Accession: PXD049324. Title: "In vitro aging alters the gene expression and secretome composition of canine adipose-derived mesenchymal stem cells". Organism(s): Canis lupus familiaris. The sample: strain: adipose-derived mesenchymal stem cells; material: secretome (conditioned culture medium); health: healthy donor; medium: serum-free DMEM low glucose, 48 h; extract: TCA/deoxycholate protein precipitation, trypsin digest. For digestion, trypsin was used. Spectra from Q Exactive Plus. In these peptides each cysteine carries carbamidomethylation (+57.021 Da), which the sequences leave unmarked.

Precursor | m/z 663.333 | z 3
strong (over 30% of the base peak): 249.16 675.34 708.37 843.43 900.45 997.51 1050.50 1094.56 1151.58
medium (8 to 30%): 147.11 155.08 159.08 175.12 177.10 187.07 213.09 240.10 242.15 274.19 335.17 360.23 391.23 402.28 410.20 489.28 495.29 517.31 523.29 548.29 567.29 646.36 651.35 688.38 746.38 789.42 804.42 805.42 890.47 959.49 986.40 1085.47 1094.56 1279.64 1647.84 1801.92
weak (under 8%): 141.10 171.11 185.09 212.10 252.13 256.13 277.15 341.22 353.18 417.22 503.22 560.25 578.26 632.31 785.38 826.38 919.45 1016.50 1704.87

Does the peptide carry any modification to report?
No modifications to list.

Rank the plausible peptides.
GEPGPTGIQGPPGPAGEEGKR, near certain

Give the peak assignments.
997.51 y10
843.43 y8
1094.56 y11
900.45 y9
1151.58 y12
675.34 y6
1801.92 y19
175.12 y1
155.08 internal PG
523.29 internal PGPTGI
746.38 y7
159.08 a2
410.20 internal PGPTG
489.28 y4
360.23 y3
187.07 b2
242.15 internal IQ
1279.64 y13
1647.84 y17
567.29 y12-H2O²⁺
252.13 internal PGP
256.13 a3
1704.87 y18
578.26 b7-H2O
353.18 internal PGPT
171.11 internal GI

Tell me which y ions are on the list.
y1, y3, y4, y6, y7, y8, y9, y10, y11, y12, y13, y17, y18 and y19.